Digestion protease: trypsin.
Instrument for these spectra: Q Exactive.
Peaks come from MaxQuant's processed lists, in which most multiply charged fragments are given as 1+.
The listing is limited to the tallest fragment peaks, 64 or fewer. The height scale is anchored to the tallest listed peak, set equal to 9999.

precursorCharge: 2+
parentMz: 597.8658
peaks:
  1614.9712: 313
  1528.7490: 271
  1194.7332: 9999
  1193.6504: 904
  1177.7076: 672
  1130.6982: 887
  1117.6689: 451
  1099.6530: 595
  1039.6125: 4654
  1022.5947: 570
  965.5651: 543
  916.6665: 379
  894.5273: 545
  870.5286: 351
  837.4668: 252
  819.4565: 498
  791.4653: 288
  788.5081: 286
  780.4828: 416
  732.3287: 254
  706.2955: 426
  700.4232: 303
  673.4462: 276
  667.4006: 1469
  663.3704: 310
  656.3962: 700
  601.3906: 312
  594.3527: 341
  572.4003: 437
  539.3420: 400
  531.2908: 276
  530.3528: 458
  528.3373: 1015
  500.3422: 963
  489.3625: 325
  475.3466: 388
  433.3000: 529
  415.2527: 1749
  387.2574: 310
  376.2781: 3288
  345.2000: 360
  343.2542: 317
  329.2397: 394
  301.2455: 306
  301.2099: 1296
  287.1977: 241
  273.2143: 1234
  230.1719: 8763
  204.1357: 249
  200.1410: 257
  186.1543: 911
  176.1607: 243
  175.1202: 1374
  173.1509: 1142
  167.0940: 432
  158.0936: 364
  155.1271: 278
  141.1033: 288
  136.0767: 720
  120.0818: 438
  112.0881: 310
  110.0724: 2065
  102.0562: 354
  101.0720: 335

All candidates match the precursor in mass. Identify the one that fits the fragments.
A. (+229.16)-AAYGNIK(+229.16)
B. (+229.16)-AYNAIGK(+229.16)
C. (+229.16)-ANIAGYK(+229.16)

The peptide is (+229.16)-ANIAGYK(+229.16) (C).

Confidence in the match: fairly high
Matched peaks: 376.2781 y1, 539.3420 y2, 667.4006 y4, 780.4828 y5, 894.5273 y6, 301.2099 b1, 415.2527 b2, 528.3373 b3, 656.3962 b5, 819.4565 b6, 273.2143 a1, 387.2574 a2, 500.3422 a3, 791.4653 a6, 1194.7332 prec, 136.0767 imm. Y, 230.1719 tag ion